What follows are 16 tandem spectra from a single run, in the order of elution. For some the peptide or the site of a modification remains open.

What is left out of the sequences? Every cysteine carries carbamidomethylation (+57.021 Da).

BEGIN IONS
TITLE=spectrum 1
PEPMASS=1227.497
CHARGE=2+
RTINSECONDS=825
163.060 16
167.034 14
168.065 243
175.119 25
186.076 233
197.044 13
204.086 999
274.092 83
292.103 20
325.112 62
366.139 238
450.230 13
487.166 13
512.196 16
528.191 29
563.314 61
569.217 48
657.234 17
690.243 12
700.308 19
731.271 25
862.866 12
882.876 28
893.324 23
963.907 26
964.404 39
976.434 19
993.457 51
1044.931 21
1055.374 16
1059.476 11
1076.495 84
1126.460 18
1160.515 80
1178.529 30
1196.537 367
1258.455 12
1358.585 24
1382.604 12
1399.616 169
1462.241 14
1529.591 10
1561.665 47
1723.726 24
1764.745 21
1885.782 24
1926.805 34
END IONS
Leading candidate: NNSDISSTR carrying about 1461 Da of N-glycan of unsettled composition
ID confidence: probable, 90%
Could also be: none found
Labelled peaks: 175.119 y1; 450.230 y4; 563.314 y5; 168.065 oxonium HexNAc-2H2O; 186.076 oxonium HexNAc-H2O; 204.086 oxonium HexNAc; 366.139 oxonium HexHexNAc; 528.191 oxonium Hex2HexNAc; 700.308 Y2^2; 993.457 Y0; 1196.537 Y1; 1399.616 Y2; 1561.665 Y3; 1723.726 Y4; 1885.782 Y5

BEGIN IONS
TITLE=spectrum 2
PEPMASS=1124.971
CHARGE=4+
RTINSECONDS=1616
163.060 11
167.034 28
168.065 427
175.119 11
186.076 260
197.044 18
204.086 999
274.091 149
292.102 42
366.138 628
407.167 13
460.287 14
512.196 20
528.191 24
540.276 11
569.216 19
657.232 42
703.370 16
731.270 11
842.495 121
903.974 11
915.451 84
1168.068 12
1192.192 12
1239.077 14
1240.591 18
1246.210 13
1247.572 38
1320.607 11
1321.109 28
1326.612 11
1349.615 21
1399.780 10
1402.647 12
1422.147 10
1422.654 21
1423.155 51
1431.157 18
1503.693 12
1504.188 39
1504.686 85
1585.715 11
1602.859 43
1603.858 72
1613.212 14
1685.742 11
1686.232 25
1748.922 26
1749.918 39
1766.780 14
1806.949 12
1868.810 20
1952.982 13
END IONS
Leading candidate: no peptide assigned

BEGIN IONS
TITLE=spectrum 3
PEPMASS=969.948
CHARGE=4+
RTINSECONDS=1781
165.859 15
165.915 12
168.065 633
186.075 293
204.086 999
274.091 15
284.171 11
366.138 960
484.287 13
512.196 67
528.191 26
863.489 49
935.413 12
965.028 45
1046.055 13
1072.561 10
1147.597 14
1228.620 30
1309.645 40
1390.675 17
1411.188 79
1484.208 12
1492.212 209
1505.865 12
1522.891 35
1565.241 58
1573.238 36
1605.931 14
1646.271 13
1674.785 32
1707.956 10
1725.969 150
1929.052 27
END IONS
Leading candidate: not identified

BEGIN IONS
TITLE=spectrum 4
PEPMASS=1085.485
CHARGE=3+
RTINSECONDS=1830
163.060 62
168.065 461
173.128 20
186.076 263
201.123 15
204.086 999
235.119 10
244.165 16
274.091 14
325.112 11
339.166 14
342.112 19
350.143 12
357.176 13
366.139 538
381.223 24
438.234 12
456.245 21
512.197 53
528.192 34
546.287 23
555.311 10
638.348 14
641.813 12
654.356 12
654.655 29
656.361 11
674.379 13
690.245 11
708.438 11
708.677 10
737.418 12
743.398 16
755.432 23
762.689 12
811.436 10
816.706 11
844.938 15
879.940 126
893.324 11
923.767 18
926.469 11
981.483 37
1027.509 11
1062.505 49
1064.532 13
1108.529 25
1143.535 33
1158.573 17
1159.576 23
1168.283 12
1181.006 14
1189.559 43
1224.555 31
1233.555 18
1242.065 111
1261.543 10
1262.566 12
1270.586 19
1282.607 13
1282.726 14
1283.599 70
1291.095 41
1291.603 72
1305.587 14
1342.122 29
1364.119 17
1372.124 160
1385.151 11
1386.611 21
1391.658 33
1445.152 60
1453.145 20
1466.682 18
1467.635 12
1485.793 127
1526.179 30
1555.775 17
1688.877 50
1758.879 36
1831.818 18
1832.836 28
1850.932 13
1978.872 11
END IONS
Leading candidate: AEFN(HexNAc5Hex5Fuc1)ITLIHPK
ID confidence: probable, 90%
Could also be: none found
Labelled peaks: 244.165 y2; 381.223 y3; 708.438 y6; 168.065 oxonium HexNAc-2H2O; 186.076 oxonium HexNAc-H2O; 204.086 oxonium HexNAc; 366.139 oxonium HexHexNAc; 512.197 oxonium HexHexNAcFuc; 528.192 oxonium Hex2HexNAc; 743.398 Y1^2; 844.938 Y2^2; 1282.726 Y0; 1485.793 Y1; 1688.877 Y2; 1850.932 Y3; 235.119 int HP

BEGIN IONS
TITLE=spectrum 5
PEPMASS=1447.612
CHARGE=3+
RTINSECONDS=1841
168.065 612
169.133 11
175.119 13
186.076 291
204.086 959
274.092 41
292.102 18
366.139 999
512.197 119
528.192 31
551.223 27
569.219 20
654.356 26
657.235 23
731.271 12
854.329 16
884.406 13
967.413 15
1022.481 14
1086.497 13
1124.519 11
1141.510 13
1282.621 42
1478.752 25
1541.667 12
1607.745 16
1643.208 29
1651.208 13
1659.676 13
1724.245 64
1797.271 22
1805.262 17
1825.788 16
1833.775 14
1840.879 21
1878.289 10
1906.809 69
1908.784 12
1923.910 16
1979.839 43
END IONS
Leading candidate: YLPVNSSLLTSDCSER with an N-glycan of about 2499 Da, composition not settled, taking the precursor as the M+1 isotope peak
ID confidence: probable, 90%
Could also be: none found
Labelled peaks: 175.119 y1; 551.223 y4; 854.329 y7; 967.413 y8; 168.065 oxonium HexNAc-2H2O; 186.076 oxonium HexNAc-H2O; 204.086 oxonium HexNAc; 366.139 oxonium HexHexNAc; 512.197 oxonium HexHexNAcFuc; 528.192 oxonium Hex2HexNAc; 1022.481 Y1^2; 1840.879 Y0

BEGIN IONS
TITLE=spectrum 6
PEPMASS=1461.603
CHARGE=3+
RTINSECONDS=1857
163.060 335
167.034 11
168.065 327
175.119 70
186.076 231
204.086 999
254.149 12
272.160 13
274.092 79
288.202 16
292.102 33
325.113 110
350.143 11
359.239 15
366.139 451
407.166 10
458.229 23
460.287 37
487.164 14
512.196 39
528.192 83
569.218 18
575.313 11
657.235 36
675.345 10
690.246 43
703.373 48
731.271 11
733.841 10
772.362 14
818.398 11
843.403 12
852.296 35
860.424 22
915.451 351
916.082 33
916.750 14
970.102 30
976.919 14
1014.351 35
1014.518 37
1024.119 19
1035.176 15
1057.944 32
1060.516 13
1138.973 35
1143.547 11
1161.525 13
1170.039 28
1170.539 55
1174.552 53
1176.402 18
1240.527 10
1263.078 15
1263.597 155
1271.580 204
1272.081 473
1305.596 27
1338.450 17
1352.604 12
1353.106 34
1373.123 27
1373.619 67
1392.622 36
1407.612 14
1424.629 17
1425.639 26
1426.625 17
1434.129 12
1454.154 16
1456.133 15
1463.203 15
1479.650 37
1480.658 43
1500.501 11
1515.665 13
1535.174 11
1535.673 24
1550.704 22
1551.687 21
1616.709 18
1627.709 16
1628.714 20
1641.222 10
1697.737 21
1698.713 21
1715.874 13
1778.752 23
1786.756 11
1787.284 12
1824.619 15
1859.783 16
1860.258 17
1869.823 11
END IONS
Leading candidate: GLTFQQNASSMCVPDQDTAIR plus an N-glycan near 2044 Da; its composition is open
ID confidence: probable, 90%
Could also be: none found
Labelled peaks: 175.119 y1; 288.202 y2; 359.239 y3; 460.287 y4; 575.313 y5; 703.373 y6; 818.398 y7; 915.451 y8; 458.229 y8^2; 1014.518 y9; 1174.552 y10; 1305.596 y11; 1392.622 y12; 1479.650 y13; 1550.704 y14; 272.160 b3; 675.345 b6; 860.424 b8; 1424.629 b13; 254.149 b3-H2O; 772.362 b7-NH3; 843.403 b8-NH3; 1407.612 b13-NH3; 168.065 oxonium HexNAc-2H2O; 186.076 oxonium HexNAc-H2O; 204.086 oxonium HexNAc; 274.092 oxonium NeuAc-H2O; 292.102 oxonium NeuAc; 366.139 oxonium HexHexNAc; 512.196 oxonium HexHexNAcFuc; 528.192 oxonium Hex2HexNAc; 657.235 oxonium HexHexNAcNeuAc; 1170.039 Y0^2; 1271.580 Y1^2; 1373.123 Y2^2; 1454.154 Y3^2; 1535.174 Y4^2; 1170.539 Y0^2 M+1; 1272.081 Y1^2 M+1; 1373.619 Y2^2 M+1; 1425.639 b13 M+1; 1480.658 y13 M+1; 1535.673 Y4^2 M+1

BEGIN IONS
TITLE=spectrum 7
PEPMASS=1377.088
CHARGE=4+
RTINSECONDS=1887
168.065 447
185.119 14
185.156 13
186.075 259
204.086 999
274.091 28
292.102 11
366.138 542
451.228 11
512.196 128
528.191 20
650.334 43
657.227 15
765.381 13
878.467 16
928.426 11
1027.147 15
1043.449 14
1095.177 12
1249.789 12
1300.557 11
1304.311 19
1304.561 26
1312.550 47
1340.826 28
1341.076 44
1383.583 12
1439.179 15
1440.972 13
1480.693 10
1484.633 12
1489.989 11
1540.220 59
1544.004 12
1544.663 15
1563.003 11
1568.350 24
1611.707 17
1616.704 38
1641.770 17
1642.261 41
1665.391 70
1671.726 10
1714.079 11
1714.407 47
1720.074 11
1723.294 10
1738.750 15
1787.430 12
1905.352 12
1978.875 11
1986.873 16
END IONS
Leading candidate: AEIHGGSLIN(HexNAc6Hex6Fuc1NeuAc1)LTWTAPGDDYDHGTAHK via the M+1 peak
ID confidence: probable, 90%
Could also be: none found
Labelled peaks: 650.334 y6; 928.426 y8; 1043.449 y9; 1312.550 y12; 1383.583 y13; 1484.633 y14; 451.228 b4; 765.381 b8; 878.467 b9; 168.065 oxonium HexNAc-2H2O; 186.075 oxonium HexNAc-H2O; 204.086 oxonium HexNAc; 274.091 oxonium NeuAc-H2O; 292.102 oxonium NeuAc; 366.138 oxonium HexHexNAc; 512.196 oxonium HexHexNAcFuc; 528.191 oxonium Hex2HexNAc; 657.227 oxonium HexHexNAcNeuAc; 1027.147 Y1^3; 1540.220 Y1^2; 1641.770 Y2^2; 1642.261 Y2^2 M+1

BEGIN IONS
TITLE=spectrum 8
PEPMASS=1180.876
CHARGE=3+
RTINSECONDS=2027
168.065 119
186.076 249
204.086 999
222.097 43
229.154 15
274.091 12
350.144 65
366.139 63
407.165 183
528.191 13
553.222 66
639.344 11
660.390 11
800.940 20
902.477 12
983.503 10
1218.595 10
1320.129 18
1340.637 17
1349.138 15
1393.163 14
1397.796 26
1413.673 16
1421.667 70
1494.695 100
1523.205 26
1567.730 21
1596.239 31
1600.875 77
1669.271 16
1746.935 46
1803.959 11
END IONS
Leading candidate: no reliable match

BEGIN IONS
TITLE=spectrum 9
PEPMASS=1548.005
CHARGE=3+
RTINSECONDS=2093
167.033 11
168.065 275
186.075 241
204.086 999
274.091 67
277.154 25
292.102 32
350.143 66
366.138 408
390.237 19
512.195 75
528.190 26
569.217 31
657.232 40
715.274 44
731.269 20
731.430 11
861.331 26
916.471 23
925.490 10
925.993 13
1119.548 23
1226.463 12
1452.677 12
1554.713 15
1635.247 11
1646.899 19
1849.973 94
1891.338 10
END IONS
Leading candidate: YIIILDPAISGN(HexNAc7Hex7Fuc1NeuAc1)ETK via the M+2 peak
ID confidence: probable, 90%
Could also be: none found
Labelled peaks: 916.471 y9; 277.154 b2; 390.237 b3; 731.430 b6; 168.065 oxonium HexNAc-2H2O; 186.075 oxonium HexNAc-H2O; 204.086 oxonium HexNAc; 274.091 oxonium NeuAc-H2O; 292.102 oxonium NeuAc; 366.138 oxonium HexHexNAc; 512.195 oxonium HexHexNAcFuc; 528.190 oxonium Hex2HexNAc; 657.232 oxonium HexHexNAcNeuAc; 925.490 Y1^2; 1646.899 Y0; 1849.973 Y1; 925.993 Y1^2 M+1

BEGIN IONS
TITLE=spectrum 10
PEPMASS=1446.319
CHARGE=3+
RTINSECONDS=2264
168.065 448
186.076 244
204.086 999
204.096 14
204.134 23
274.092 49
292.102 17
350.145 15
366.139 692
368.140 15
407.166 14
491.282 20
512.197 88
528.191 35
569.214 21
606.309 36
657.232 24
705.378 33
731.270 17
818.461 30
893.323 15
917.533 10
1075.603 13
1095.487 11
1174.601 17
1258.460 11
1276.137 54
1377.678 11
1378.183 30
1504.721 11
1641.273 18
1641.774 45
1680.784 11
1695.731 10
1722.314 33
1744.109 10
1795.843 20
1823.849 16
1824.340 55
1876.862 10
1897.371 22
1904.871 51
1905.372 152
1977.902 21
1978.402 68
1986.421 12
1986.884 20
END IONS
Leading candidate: GLTLQNSQWMNGTVIVDSTVGK, glycosylated (about 1988 Da of glycan, composition uncertain), taking the precursor as the M+1 isotope peak
ID confidence: probable, 90%
Could also be: none found
Labelled peaks: 204.134 y2; 491.282 y5; 606.309 y6; 705.378 y7; 818.461 y8; 917.533 y9; 1075.603 y11; 168.065 oxonium HexNAc-2H2O; 186.076 oxonium HexNAc-H2O; 204.086 oxonium HexNAc; 366.139 oxonium HexHexNAc; 528.191 oxonium Hex2HexNAc; 1174.601 Y0^2; 1276.137 Y1^2; 1377.678 Y2^2; 1378.183 Y2^2 M+1

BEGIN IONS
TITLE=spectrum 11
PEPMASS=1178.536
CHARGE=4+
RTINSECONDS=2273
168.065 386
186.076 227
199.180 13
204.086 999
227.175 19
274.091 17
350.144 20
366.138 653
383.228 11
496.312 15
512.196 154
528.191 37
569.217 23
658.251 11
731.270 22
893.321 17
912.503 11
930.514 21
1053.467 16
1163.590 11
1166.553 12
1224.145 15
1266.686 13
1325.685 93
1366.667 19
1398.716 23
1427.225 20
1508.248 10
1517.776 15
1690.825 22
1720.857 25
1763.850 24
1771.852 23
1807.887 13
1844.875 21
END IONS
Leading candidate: none found

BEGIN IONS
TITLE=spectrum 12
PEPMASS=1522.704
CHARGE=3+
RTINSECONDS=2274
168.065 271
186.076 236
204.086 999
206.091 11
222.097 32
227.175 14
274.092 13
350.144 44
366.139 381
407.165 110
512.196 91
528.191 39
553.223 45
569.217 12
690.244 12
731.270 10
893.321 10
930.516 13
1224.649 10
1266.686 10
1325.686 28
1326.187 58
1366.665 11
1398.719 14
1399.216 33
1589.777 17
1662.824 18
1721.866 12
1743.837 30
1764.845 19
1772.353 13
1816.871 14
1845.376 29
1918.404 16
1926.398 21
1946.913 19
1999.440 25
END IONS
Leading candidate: no reliable match

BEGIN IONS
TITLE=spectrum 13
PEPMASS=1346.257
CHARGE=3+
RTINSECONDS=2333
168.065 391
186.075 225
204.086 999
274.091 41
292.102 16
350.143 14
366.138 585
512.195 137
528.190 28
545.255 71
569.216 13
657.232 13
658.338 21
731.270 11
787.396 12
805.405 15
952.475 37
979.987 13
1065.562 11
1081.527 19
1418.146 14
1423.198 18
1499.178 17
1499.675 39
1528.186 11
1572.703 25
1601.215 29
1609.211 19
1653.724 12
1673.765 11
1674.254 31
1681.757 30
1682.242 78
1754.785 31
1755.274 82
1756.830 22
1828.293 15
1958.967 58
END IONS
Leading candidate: unassigned

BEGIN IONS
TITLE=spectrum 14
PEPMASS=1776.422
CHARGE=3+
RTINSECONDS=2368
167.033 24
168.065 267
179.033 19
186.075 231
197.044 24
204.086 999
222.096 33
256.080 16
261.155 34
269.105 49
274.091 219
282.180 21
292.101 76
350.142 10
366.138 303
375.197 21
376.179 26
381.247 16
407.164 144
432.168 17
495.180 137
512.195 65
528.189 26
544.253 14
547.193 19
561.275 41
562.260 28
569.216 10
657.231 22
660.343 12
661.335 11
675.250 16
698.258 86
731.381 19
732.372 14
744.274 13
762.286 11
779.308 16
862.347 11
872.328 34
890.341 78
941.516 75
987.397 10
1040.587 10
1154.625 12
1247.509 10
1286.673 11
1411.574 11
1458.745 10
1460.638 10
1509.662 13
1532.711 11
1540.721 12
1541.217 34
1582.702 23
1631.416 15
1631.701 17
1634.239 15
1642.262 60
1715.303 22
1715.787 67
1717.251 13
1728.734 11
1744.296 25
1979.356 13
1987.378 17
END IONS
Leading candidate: MHYDQSQPPYYNVTAMNVPIAVWNGGK plus an N-glycan near 2247 Da; its composition is open
ID confidence: probable, 90%
Could also be: none found
Labelled peaks: 261.155 y3; 375.197 y4; 561.275 y5; 660.343 y6; 731.381 y7; 941.516 y9; 1040.587 y10; 1154.625 y11; 269.105 b2; 432.168 b3; 547.193 b4; 675.250 b5; 762.286 b6; 890.341 b7; 987.397 b8; 1247.509 b10; 544.253 y5-NH3; 744.274 b6-H2O; 872.328 b7-H2O; 862.347 a7; 168.065 oxonium HexNAc-2H2O; 186.075 oxonium HexNAc-H2O; 204.086 oxonium HexNAc; 274.091 oxonium NeuAc-H2O; 292.101 oxonium NeuAc; 366.138 oxonium HexHexNAc; 512.195 oxonium HexHexNAcFuc; 528.189 oxonium Hex2HexNAc; 657.231 oxonium HexHexNAcNeuAc; 1540.721 Y0^2; 1642.262 Y1^2; 282.180 int PIA; 381.247 int VPIA; 1541.217 Y0^2 M+1

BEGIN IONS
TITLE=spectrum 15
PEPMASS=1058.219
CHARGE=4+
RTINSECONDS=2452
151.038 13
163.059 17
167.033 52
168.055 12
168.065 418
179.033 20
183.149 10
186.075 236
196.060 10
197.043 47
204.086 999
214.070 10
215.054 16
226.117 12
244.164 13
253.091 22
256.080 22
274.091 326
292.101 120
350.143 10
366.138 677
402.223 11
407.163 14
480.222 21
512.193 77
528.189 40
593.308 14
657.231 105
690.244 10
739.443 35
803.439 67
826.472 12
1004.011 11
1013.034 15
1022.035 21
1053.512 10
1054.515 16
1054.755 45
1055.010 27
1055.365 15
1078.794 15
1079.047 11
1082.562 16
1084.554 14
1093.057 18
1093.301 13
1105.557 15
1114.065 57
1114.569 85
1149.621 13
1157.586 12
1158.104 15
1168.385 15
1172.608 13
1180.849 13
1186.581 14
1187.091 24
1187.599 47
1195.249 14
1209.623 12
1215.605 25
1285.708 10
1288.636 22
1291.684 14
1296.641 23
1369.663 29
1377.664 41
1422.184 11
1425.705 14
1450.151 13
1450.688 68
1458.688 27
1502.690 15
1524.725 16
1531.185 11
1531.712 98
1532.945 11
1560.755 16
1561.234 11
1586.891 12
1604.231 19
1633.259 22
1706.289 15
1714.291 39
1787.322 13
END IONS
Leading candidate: DHNATSILQQLPLLSAM(ox)R with an N-glycan of about 2206 Da, composition not settled
ID confidence: probable, 90%
Could also be: none found
Labelled peaks: 480.222 y4; 593.308 y5; 803.439 y7; 402.223 y7^2; 1285.708 y11; 1586.891 y14; 253.091 b2; 739.443 y7-CH4SO; 168.065 oxonium HexNAc-2H2O; 186.075 oxonium HexNAc-H2O; 204.086 oxonium HexNAc; 274.091 oxonium NeuAc-H2O; 292.101 oxonium NeuAc; 366.138 oxonium HexHexNAc; 512.193 oxonium HexHexNAcFuc; 528.189 oxonium Hex2HexNAc; 657.231 oxonium HexHexNAcNeuAc; 1114.065 Y1^2; 1187.091 Y1+Fuc^2; 1215.605 Y2^2; 1288.636 Y2+Fuc^2; 1296.641 Y3^2; 1377.664 Y4^2; 1458.688 Y5^2; 1114.569 Y1^2 M+1; 1187.599 Y1+Fuc^2 M+1

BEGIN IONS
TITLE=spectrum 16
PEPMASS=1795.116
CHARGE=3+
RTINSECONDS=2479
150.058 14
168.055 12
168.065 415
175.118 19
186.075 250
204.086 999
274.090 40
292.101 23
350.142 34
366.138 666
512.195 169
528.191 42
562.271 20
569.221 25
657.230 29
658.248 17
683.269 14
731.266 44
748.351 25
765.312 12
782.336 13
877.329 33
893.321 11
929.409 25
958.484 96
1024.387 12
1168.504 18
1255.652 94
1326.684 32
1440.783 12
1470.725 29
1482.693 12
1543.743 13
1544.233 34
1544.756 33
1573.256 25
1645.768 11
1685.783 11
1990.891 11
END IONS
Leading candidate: NPNNDQVFPNGTLAPSIPIWGGSWR with an N-glycan of about 2645 Da, composition not settled, taking the precursor as the M+1 isotope peak
ID confidence: probable, 90%
Could also be: none found
Labelled peaks: 175.118 y1; 562.271 y5; 748.351 y6; 958.484 y8; 1255.652 y11; 1326.684 y12; 683.269 b6; 782.336 b7; 929.409 b8; 1482.693 b14; 765.312 b7-NH3; 168.065 oxonium HexNAc-2H2O; 186.075 oxonium HexNAc-H2O; 204.086 oxonium HexNAc; 366.138 oxonium HexHexNAc; 512.195 oxonium HexHexNAcFuc; 528.191 oxonium Hex2HexNAc; 1470.725 Y1^2; 1543.743 Y1+Fuc^2; 1544.233 Y1+Fuc^2 M+1

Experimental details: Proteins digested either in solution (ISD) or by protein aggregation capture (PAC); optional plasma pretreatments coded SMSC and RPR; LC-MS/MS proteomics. Peptides were produced with trypsin as the protease. The peptide ions were fragmented by HCD.